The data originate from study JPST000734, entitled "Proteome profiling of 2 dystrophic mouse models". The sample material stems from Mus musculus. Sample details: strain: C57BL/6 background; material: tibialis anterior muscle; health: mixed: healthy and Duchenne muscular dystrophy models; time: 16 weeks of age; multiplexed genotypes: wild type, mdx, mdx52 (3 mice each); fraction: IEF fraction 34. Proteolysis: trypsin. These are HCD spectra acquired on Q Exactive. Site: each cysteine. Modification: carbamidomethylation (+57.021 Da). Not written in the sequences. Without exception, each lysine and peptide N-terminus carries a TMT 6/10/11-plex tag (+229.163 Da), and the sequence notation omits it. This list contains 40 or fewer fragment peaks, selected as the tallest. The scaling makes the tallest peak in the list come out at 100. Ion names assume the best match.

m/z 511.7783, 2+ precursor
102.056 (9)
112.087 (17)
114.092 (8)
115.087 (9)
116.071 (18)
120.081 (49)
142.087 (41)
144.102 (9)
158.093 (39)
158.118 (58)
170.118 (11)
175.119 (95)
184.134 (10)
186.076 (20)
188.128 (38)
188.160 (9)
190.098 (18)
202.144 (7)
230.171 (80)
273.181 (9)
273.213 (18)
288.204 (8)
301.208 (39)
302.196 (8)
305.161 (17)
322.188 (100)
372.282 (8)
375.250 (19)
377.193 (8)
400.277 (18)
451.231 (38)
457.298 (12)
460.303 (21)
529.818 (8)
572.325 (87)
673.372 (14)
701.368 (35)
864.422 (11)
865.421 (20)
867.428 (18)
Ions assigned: 175.119 = y1 +R, 322.188 = y2 +F, 451.231 = y3 +E, 301.208 = b1 +A, 400.277 = b2 +V, 457.298 = b3 +G, 572.325 = b4 +D, 701.368 = b5 +E, 158.093 = y1-17, 305.161 = y2-17, 273.213 = a1, 372.282 = a2, 673.372 = a5, 102.056 = imm. E, 112.087 = imm. R-17, 120.081 = imm. F, 230.171 = intact tag
Match: AVGDEFR (99%)
Elemental formula: C42[13C]4H72N11[15N]O14
Monoisotopic mass: 1021.5395 Da
Precursor error: +2.4 ppm
Share of listed intensity explained: 64%
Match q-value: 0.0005
Stretches of unproven order: none